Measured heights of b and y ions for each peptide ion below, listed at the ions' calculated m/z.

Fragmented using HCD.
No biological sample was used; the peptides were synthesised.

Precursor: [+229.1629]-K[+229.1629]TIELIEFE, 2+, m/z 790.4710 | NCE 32
148.060 (Intensität 70) y1
295.129 (Intensität 160) y2
424.171 (Intensität 10) y3
465.805 (Intensität 380) b4^2
522.347 (Intensität 710) b5^2
578.889 (Intensität 550) b6^2
587.428 (Intensität 20) b1
643.410 (Intensität 1000) b7^2
688.476 (Intensität 10) b2
716.944 (Intensität 150) b8^2
801.560 (Intensität 20) b3
930.602 (Intensität 50) b4
1043.687 (Intensität 70) b5
1156.771 (Intensität 50) b6
1285.813 (Intensität 40) b7

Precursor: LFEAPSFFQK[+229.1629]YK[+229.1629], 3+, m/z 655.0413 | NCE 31
261.160 (Intensität 210) b2
376.276 (Intensität 70) y1
390.202 (Intensität 130) b3
448.802 (Intensität 40) y3^2
461.239 (Intensität 30) b4
512.831 (Intensität 60) y4^2
539.339 (Intensität 40) y2
586.366 (Intensität 120) y5^2
659.900 (Intensität 90) y6^2
703.416 (Intensität 110) y7^2
751.942 (Intensität 1000) y8^2
787.461 (Intensität 280) y9^2
851.982 (Intensität 370) y10^2
896.597 (Intensität 10) y3
925.516 (Intensität 50) y11^2
1024.656 (Intensität 10) y4

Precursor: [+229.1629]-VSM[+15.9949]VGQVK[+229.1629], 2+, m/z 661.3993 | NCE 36
329.239 (Intensität 1000) b1
376.276 (Intensität 882) y1
416.271 (Intensität 400) b2
475.344 (Intensität 365) y2
563.306 (Intensität 259) b3
603.403 (Intensität 177) y3
660.424 (Intensität 988) y4
662.374 (Intensität 165) b4
719.396 (Intensität 47) b5
759.493 (Intensität 412) y5
847.455 (Intensität 177) b6
906.528 (Intensität 35) y6
946.523 (Intensität 141) b7
993.560 (Intensität 282) y7

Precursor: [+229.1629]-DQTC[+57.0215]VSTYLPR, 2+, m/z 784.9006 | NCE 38
175.119 (Intensität 418) y1
272.172 (Intensität 735) y2
345.197 (Intensität 1000) b1
385.256 (Intensität 173) y3
473.256 (Intensität 347) b2
548.319 (Intensität 112) y4
574.303 (Intensität 214) b3
649.367 (Intensität 71) y5
734.334 (Intensität 418) b4
736.399 (Intensität 143) y6
833.402 (Intensität 214) b5
835.467 (Intensität 92) y7
920.435 (Intensität 184) b6
995.498 (Intensität 112) y8
1021.482 (Intensität 204) b7
1096.546 (Intensität 102) y9
1184.546 (Intensität 112) b8
1224.604 (Intensität 214) y10
1297.630 (Intensität 41) b9

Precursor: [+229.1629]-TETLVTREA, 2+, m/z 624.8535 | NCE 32
219.098 (Intensität 60) y2
331.218 (Intensität 280) b1
375.199 (Intensität 70) y3
460.260 (Intensität 340) b2
476.246 (Intensität 110) y4
515.808 (Intensität 1000) b7^2
561.308 (Intensität 240) b3
575.315 (Intensität 120) y5
580.330 (Intensität 740) b8^2
674.392 (Intensität 560) b4
688.399 (Intensität 100) y6
773.461 (Intensität 560) b5
789.446 (Intensität 270) y7
874.508 (Intensität 140) b6
918.489 (Intensität 170) y8

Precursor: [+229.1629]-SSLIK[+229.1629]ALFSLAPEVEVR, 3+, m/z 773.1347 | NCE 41
175.119 (Intensität 780) y1
274.187 (Intensität 1000) y2
317.202 (Intensität 220) b1
364.701 (Intensität 20) y6^2
403.230 (Intensität 90) y3
404.234 (Intensität 470) b2
494.334 (Intensität 640) b5^2
502.298 (Intensität 380) y4
517.318 (Intensität 690) b3
529.852 (Intensität 750) b6^2
586.394 (Intensität 690) b7^2
630.402 (Intensität 440) b4
659.929 (Intensität 470) b8^2
703.445 (Intensität 750) b9^2
728.394 (Intensität 450) y6
759.987 (Intensität 260) b10^2
795.505 (Intensität 270) b11^2
799.431 (Intensität 310) y7
844.501 (Intensität 80) y13^2
901.043 (Intensität 30) y14^2
908.553 (Intensität 50) b13^2
912.515 (Intensität 170) y8
957.585 (Intensität 20) y15^2
987.660 (Intensität 110) b5
999.547 (Intensität 320) y9
1001.101 (Intensität 30) y16^2
1058.697 (Intensität 70) b6
1072.143 (Intensität 20) b16^2
1146.615 (Intensität 340) y10
1171.781 (Intensität 40) b7
1259.699 (Intensität 210) y11
1318.850 (Intensität 30) b8
1330.737 (Intensität 270) y12
1405.882 (Intensität 40) b9
1687.994 (Intensität 30) y13

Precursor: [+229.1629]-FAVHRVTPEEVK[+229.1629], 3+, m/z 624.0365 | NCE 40
342.705 (Intensität 80) b4^2
376.276 (Intensität 1000) y1
377.239 (Intensität 261) b1
415.745 (Intensität 91) y5^2
420.756 (Intensität 239) b5^2
448.276 (Intensität 602) b2
475.344 (Intensität 409) y2
520.814 (Intensität 91) b7^2
547.344 (Intensität 852) b3
593.853 (Intensität 68) y8^2
604.387 (Intensität 443) y3
662.383 (Intensität 148) y9^2
684.403 (Intensität 455) b4
698.383 (Intensität 386) b10^2
711.917 (Intensität 136) y10^2
733.429 (Intensität 250) y4
747.435 (Intensität 284) y11^2
830.482 (Intensität 977) y5
840.504 (Intensität 80) b5
931.530 (Intensität 205) y6
1030.598 (Intensität 125) y7
1395.758 (Intensität 80) b10

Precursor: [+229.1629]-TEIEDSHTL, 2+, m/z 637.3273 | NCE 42
132.102 (Intensität 30) y1
233.150 (Intensität 70) y2
331.218 (Intensität 140) b1
370.208 (Intensität 40) y3
457.241 (Intensität 20) y4
460.260 (Intensität 530) b2
521.256 (Intensität 30) b7^2
571.780 (Intensität 70) b8^2
572.267 (Intensität 40) y5
573.345 (Intensität 290) b3
702.387 (Intensität 220) b4
817.414 (Intensität 1000) b5
904.446 (Intensität 410) b6

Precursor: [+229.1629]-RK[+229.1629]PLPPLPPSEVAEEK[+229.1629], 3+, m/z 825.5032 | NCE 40
372.268 (Intensität 130) b2^2
376.276 (Intensität 920) y1
386.271 (Intensität 250) b1
420.795 (Intensität 90) b3^2
477.337 (Intensität 480) b4^2
505.318 (Intensität 610) y2
525.863 (Intensität 990) b5^2
559.301 (Intensität 120) y8^2
574.389 (Intensität 790) b6^2
607.827 (Intensität 900) y9^2
630.931 (Intensität 450) b7^2
634.361 (Intensität 520) y3
679.458 (Intensität 110) b8^2
705.398 (Intensität 1000) y4
743.529 (Intensität 80) b2
761.422 (Intensität 110) y12^2
771.500 (Intensität 40) b10^2
804.466 (Intensität 460) y5
836.022 (Intensität 160) b11^2
885.556 (Intensität 30) b12^2
921.074 (Intensität 30) b13^2
933.509 (Intensität 210) y6
953.666 (Intensität 250) b4
985.596 (Intensität 30) b14^2
1020.541 (Intensität 430) y7
1117.594 (Intensität 740) y8
1147.772 (Intensität 120) b6
1214.647 (Intensität 720) y9
1260.856 (Intensität 430) b7
1327.731 (Intensität 50) y10
1424.783 (Intensität 40) y11
1521.836 (Intensität 50) y12

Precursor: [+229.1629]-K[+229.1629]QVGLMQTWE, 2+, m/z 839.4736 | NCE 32
334.140 (Intensität 130) y2
435.187 (Intensität 60) y3
492.834 (Intensität 210) b5^2
558.354 (Intensität 300) b6^2
563.246 (Intensität 30) y4
587.428 (Intensität 70) b1
622.383 (Intensität 840) b7^2
672.907 (Intensität 1000) b8^2
715.487 (Intensität 70) b2
765.947 (Intensität 190) b9^2
814.555 (Intensität 80) b3
871.577 (Intensität 50) b4
984.661 (Intensität 110) b5
1115.701 (Intensität 110) b6
1243.760 (Intensität 90) b7
1344.807 (Intensität 60) b8

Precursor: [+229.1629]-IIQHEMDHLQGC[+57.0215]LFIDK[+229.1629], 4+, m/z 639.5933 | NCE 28
302.697 (Intensität 90) y3^2
343.254 (Intensität 10) b1
361.232 (Intensität 30) b4^2
376.231 (Intensität 30) y4^2
376.276 (Intensität 290) y1
425.753 (Intensität 50) b5^2
449.574 (Intensität 10) b9^3
491.303 (Intensität 1000) y2
511.268 (Intensität 60) b11^3
548.787 (Intensität 20) b7^2
564.611 (Intensität 430) b12^3
584.397 (Intensität 40) b3
602.306 (Intensität 160) b13^3
604.387 (Intensität 690) y3
617.316 (Intensität 80) b8^2
651.329 (Intensität 30) b14^3
673.858 (Intensität 70) b9^2
737.887 (Intensität 120) b10^2
751.455 (Intensität 260) y4
766.398 (Intensität 80) b11^2
846.413 (Intensität 360) b12^2
853.434 (Intensität 10) y12^2
864.539 (Intensität 40) y5
902.955 (Intensität 420) b13^2
976.490 (Intensität 210) b14^2
1081.591 (Intensität 10) y7
1096.566 (Intensität 10) b7